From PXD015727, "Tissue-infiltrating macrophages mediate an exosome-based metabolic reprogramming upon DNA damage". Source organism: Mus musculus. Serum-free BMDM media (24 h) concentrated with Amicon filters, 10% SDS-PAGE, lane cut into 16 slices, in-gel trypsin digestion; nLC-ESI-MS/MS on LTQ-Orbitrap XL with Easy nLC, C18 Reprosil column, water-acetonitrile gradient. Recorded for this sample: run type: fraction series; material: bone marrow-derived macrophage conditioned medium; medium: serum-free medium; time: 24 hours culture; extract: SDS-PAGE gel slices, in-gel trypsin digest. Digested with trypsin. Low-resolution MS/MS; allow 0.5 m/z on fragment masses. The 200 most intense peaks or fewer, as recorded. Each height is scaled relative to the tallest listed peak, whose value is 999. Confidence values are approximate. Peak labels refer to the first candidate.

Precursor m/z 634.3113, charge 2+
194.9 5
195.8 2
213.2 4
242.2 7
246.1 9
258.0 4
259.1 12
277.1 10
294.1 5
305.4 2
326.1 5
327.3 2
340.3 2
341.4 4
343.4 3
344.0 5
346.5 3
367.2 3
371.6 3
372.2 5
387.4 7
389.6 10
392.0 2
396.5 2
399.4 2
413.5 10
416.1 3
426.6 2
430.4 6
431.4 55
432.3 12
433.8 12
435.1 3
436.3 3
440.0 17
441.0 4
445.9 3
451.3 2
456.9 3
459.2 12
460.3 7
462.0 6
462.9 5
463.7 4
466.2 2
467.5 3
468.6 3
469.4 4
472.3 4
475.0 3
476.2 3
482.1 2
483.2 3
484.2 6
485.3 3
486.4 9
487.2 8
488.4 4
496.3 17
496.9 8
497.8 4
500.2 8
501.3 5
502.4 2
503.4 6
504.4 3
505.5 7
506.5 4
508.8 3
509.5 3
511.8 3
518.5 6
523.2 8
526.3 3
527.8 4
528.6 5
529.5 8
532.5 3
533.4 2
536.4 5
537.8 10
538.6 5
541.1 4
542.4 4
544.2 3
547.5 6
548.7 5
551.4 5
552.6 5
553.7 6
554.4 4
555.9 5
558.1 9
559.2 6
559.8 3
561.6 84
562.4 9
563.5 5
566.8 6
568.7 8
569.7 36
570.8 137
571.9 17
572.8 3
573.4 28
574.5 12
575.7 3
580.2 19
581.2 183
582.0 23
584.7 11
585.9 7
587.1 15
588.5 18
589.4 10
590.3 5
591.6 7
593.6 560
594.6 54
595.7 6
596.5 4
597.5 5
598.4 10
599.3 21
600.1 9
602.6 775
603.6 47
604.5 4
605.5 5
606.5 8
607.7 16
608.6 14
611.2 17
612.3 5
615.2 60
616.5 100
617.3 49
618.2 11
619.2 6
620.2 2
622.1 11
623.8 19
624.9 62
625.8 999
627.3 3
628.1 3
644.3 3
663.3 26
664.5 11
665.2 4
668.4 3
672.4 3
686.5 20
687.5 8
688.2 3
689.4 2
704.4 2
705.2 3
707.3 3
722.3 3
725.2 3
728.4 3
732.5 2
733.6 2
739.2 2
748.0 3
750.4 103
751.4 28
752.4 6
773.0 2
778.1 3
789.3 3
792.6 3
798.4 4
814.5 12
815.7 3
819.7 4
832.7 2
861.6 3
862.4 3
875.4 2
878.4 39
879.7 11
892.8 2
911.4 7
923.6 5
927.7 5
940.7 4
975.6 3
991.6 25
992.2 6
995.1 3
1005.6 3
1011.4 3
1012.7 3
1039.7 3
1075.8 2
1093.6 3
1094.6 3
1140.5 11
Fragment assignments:
| m/z | ion |
|---|---|
| 569.7 | y10++ |
| 625.8 | precursor-H2O++ |
| 663.3 | y6 |
| 664.5 | y6 M+1 |
| 750.4 | y7 |
| 751.4 | y7 M+1 |
| 878.4 | y8 |
| 991.6 | y9 |
Ranking:
* EM[+15.9949]IKSGM[+15.9949]NVAR (prob. 99%)
Modified residues: oxidation on M2 and oxidation on M7
Elemental formula: C50H90N16O18S2
Theoretical neutral mass: 1266.6060 Da
Precursor error: +1.6 ppm
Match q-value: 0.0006
Species: Mus musculus
Measured neutral mass: 1266.608 Da
Order not shown by the fragments: G6-R11